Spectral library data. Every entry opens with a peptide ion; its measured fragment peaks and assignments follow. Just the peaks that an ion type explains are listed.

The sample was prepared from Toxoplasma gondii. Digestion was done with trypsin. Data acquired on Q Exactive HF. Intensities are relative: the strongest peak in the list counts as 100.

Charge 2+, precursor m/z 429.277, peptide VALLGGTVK
72.081 48 immonium V
74.060 7 immonium T
84.081 7 immonium K-NH3
86.097 100 immonium L/I
129.102 9 y1-H2O
130.086 7 y1-NH3
143.118 25 a2
147.113 11 y1
171.112 24 b2
173.128 9 int(TV-CO)
185.128 3 int(AL)
201.123 12 int(TV)
228.133 3 int(LGG)
246.181 4 y2
284.196 7 b3
315.166 4 int(GGTV)
404.246 3 y4
461.270 20 y5
574.353 17 y6
687.437 15 y7
758.473 5 y8
Reliability: 99%

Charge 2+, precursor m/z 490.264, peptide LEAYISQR
84.045 11 immonium E-H2O
86.097 100 immonium L/I
102.055 13 immonium E
136.074 13 immonium Y
158.092 8 y1-NH3
175.118 25 y1
201.087 10 int(EA)
215.138 51 a2
235.106 8 int(AY)
243.134 41 b2
314.171 10 b3
373.180 8 y3-NH3
390.210 15 y3
503.293 27 y4
666.353 30 y5
737.393 73 y6
866.440 7 y7
Reliability: 99%